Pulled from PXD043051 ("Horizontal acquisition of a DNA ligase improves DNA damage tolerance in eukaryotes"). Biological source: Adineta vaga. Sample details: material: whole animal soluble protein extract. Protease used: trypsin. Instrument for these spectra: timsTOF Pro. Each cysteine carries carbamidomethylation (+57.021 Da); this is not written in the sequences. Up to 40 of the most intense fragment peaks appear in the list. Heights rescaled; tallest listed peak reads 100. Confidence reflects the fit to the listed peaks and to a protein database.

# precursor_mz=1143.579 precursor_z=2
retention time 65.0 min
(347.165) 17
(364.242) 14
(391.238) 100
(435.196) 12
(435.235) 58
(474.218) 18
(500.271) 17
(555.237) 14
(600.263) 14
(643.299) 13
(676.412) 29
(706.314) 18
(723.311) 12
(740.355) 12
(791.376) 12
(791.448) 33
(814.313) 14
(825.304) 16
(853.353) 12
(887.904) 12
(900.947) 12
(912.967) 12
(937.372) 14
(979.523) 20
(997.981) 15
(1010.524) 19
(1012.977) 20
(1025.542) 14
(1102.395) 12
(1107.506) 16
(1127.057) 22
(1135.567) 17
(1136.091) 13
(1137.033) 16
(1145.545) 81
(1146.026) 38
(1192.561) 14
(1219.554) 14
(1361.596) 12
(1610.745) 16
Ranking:
1. FVSEQNAISQDYLN[+0.9840]KIPYR (40%)
Precursor neutral mass: 2285.143 Da
Peak labels: 435.235 (y3), 676.412 (y5), 791.448 (y6), 1219.554 (b11), 1610.745 (b14)